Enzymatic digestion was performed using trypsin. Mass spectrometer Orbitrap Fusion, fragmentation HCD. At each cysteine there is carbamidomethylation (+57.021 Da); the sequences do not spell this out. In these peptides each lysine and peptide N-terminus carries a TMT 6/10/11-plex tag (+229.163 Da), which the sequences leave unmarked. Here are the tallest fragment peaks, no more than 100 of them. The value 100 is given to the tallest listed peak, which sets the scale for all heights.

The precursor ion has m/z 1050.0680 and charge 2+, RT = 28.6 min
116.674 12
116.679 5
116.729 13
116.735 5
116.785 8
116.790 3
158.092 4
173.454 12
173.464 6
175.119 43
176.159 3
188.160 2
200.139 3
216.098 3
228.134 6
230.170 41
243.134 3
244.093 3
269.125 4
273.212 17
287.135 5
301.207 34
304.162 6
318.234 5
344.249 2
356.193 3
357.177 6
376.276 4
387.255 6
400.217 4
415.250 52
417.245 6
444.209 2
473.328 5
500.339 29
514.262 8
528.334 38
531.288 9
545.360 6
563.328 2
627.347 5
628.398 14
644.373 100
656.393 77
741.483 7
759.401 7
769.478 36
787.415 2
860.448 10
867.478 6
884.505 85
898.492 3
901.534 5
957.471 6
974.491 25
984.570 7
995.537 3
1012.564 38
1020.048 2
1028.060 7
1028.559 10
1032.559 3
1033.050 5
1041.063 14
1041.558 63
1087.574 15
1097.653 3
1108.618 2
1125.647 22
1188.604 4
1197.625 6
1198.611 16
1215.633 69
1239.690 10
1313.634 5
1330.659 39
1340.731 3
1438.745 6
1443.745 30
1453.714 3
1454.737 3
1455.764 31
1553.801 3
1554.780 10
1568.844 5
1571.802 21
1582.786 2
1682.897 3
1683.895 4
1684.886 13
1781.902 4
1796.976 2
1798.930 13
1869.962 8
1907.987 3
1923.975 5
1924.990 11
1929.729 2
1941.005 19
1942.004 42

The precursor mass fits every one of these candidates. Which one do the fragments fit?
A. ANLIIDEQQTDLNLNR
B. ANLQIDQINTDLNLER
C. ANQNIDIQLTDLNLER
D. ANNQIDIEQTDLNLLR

ANLQIDQINTDLNLER, labeled B.

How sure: very high
Peak assignments:
  644.373 y5
  884.505 b6
  656.393 b4
  1215.633 y10
  1041.558 p-NH3^2+
  415.250 b2
  175.119 y1
  230.170 intact tag
  1330.659 y11
  528.334 b3
  1012.564 b7
  769.478 b5
  301.207 b1
  1455.764 b11
  1443.745 y12
  500.339 a3
  974.491 y8
  1125.647 b8
  1571.802 y13
  273.212 a1
  1198.611 y10-NH3
  1087.574 y9
  1041.063 p-H2O^2+
  628.398 a4
  1798.930 y15
  1684.886 y14
  1239.690 b9
  1554.780 y13-NH3
  860.448 y7
  531.288 y4
  514.262 y4-NH3
  759.401 y6
  741.483 a5
  984.570 a7
  387.255 a2
  304.162 y2
  957.471 y8-NH3
  228.134 int(NL)
  867.478 b6-NH3
  417.245 y3
  1438.745 b11-NH3
  1197.625 y10-H2O
  357.177 int(QID)
  627.347 y5-NH3
  287.135 y2-NH3
  1568.844 b12
  1313.634 y11-NH3
  1683.895 b13 isotope
  158.092 y1-NH3
  400.217 y3-NH3
  1781.902 y15-NH3
  1553.801 y13-H2O
  356.193 int(NLQ)
  1097.653 a8
  200.139 int(NL-CO)
  1682.897 b13
  995.537 b7-NH3
  1340.731 b10
  244.093 int(DQ)
  216.098 int(NT)
  243.134 int(LE)
  1907.987 b15-NH3
  444.209 int(INTD)
  1108.618 b8-NH3